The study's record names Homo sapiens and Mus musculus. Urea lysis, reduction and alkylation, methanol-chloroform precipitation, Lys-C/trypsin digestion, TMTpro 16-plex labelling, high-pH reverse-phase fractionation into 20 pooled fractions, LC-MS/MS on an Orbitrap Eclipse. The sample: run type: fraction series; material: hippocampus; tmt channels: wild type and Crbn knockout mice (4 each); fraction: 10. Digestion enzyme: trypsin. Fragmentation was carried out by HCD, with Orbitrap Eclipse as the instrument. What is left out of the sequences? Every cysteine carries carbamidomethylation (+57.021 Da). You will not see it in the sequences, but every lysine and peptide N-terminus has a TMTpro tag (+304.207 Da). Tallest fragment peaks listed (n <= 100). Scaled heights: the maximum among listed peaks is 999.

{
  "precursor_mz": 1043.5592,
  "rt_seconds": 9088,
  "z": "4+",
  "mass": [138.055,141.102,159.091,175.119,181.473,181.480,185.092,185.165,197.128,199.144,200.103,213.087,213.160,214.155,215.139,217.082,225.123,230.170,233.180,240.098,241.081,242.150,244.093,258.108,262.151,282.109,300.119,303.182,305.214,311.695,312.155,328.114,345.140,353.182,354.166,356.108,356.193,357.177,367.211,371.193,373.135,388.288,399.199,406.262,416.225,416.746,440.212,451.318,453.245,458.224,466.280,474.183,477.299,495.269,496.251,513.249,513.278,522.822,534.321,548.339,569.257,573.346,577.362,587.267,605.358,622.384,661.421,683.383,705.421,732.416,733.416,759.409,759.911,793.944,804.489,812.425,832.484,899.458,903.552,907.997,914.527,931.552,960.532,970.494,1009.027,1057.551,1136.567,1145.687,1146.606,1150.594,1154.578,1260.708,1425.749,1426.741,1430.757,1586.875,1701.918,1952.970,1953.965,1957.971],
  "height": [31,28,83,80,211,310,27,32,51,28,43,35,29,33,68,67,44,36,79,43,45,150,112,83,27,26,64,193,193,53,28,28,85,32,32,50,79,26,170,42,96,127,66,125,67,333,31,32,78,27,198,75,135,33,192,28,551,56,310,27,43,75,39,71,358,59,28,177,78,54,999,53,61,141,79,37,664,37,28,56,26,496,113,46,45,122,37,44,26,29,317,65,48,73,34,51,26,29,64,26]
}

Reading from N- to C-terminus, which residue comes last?
Arginine, symbol R.

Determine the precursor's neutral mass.
Evaluating 4 × (m/z − 1.00728) gives 4170.208 Da.

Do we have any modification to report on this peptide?
No reportable modification.

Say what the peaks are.
imm(W) = 159.091; y(1) = 175.119; PS internal = 185.092; VL-CO internal = 185.165; LT-H2O internal = 197.128; VV internal = 199.144; y(4)-NH3++ = 200.103; VL internal = 213.160; LQ-CO internal = 214.155; LT internal = 215.139; TD internal = 217.082; QE-H2O internal = 240.098; LQ internal = 242.150; DQ internal = 244.093; QE internal = 258.108; y(2) = 262.151; PSD-H2O internal = 282.109; PSD internal = 300.119; tag ion = 305.214; TDQ internal = 345.140; QEL-H2O internal = 353.182; GAQV internal = 356.193; QEL internal = 371.193; DQE internal = 373.135; y(4)-NH3 = 399.199; b(1) = 406.262; y(4) = 416.225; LTDQ internal = 458.224; TDQE internal = 474.183; b(2) = 477.299; y(5)-H2O = 495.269; y(5)-NH3 = 496.251; y(5) = 513.278; b(3) = 534.321; DK internal = 548.339; a(4) = 577.362; b(4) = 605.358; LDK internal = 661.421; y(7) = 683.383; a(5) = 705.421; DKPS internal = 732.416; b(5) = 733.416; y(13)++ = 793.944; a(6) = 804.489; y(8) = 812.425; b(6) = 832.484; y(9) = 899.458; a(7) = 903.552; y(15)++ = 907.997; b(7)-NH3 = 914.527; b(7) = 931.552; PSDLDK internal = 960.532; y(10) = 970.494; y(17)++ = 1009.027; y(18)++ = 1057.551; y(12)-H2O = 1136.567; b(9) = 1145.687; y(19)++ = 1150.594; y(12) = 1154.578; b(10) = 1260.708; y(13) = 1586.875; y(14) = 1701.918

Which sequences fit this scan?
TAGAQVVLTDQELQLWPSDLDKPSASEGLPPGSR 99%

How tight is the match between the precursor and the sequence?
By calculation the m/z is 1043.5596, which means an error of -0.4 ppm.

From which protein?
2',3'-cyclic-nucleotide 3'-phosphodiesterase (Cnp, P16330, Mus musculus), residues 294 to 327.

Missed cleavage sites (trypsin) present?
No, none.